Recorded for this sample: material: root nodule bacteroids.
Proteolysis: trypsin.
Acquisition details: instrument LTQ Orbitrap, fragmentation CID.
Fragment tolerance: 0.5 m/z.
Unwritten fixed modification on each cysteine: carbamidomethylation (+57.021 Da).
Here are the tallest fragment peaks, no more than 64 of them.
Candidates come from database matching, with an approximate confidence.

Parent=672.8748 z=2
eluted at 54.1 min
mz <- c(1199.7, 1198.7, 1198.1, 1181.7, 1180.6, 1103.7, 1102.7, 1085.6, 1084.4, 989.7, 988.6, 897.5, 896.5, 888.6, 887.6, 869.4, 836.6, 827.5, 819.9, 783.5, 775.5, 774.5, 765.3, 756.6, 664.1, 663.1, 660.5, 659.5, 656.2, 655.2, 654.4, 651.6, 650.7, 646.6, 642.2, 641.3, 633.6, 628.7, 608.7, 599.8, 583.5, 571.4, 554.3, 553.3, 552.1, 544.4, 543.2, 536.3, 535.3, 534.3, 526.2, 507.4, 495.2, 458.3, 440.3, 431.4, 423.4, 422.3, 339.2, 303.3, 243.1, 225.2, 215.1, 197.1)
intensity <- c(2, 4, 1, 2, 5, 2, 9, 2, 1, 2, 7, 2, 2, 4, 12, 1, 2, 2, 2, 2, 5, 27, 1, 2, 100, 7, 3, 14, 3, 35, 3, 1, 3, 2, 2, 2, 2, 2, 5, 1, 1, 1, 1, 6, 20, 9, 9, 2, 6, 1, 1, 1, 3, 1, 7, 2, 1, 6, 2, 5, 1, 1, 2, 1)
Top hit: EINTLDDLKGVK
Assignment confidence: 99%
Formula: C58H101N15O21 | Error: +4.0 ppm | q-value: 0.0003 | Precursor neutral mass: 1343.735 Da | Residues the ladder does not order: L8-K9, G10-K12
Annotation:
303.3,y(3)
544.4,y(5)
659.5,y(6)
774.5,y(7)
887.6,y(8)
988.6,y(9)
1102.7,y(10)
552.1,y(10)(2+)
608.7,y(11)(2+)
756.6,y(7)-H2O
543.2,y(10)-H2O(2+)
440.3,b(4)-H2O
553.3,b(5)-H2O
896.5,b(8)-H2O
1180.6,b(11)-H2O
664.1,prec-H2O(2+)
660.5,y(6) isotope
775.5,y(7) isotope
888.6,y(8) isotope
989.7,y(9) isotope
1103.7,y(10) isotope